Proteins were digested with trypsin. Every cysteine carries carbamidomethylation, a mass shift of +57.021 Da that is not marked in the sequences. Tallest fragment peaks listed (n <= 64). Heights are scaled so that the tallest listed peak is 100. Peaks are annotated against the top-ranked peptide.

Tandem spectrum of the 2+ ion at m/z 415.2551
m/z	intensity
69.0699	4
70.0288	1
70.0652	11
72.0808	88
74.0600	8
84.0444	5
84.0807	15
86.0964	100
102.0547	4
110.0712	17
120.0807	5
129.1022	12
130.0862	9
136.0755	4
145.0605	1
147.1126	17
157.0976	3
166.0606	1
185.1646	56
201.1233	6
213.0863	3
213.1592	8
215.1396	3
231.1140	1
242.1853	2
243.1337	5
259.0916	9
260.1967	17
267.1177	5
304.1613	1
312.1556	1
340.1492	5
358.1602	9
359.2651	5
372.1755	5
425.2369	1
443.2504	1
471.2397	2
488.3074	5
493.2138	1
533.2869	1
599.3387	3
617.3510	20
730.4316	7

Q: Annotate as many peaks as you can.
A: 147.11 -> y1 +K, 260.20 -> y2 +L, 359.27 -> y3 +V, 488.31 -> y4 +E, 617.35 -> y5 +E, 730.43 -> y6 +I, 213.16 -> b2 +VI, 471.24 -> b4 +EE, 129.10 -> y1-H2O, 130.09 -> y1-NH3, 242.19 -> y2-H2O, 599.34 -> y5-H2O, 185.16 -> a2, 443.25 -> a4, 215.14 -> internal IE-CO, 243.13 -> internal IE, 259.09 -> internal EE, 340.15 -> internal EEV-H2O, 358.16 -> internal EEV, 372.18 -> internal IEE, 72.08 -> immonium V, 84.04 -> immonium E-H2O, 84.08 -> immonium K-NH3, 86.10 -> immonium L/I, 102.05 -> immonium E

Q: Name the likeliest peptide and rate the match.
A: VIEEVLK
ID confidence: 0.99
Other contenders: none

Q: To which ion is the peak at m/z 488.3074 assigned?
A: The m/z 488.3074 peak is y4, meaning the last 4 residues (EVLK), charge 1+.